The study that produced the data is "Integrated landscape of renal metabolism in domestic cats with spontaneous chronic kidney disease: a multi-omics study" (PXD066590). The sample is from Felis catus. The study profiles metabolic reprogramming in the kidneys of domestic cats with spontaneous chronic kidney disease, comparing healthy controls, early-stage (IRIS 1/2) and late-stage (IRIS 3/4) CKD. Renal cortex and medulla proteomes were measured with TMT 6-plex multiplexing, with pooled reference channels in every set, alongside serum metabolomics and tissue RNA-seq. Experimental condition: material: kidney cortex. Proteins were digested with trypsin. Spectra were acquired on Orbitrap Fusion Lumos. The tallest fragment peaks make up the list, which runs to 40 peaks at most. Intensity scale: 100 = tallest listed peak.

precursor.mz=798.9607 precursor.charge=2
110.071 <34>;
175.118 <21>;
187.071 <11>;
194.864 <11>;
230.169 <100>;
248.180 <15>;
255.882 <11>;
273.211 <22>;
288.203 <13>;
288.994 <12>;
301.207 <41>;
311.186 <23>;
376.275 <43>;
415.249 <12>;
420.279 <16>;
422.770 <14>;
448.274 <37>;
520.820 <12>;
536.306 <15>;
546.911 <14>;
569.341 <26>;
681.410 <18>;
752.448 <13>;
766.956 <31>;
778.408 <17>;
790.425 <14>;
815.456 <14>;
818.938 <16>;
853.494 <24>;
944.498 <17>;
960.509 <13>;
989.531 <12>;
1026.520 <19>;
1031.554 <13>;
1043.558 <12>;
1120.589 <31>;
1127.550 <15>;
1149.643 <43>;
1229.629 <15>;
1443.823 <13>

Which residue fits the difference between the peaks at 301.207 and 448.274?
Here the gap is 147.067, a match for phenylalanine (F) with its residue mass of 147.068.

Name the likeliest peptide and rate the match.
(tmt)-AFPAQTAGTFK(tmt)
How sure: near certain

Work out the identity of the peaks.
intact tag 230.169, y9 1149.643, y1 376.275, b1 301.207, b2 448.274, y6 853.494, a1 273.211, y4 681.410, a2 420.279, y5 752.448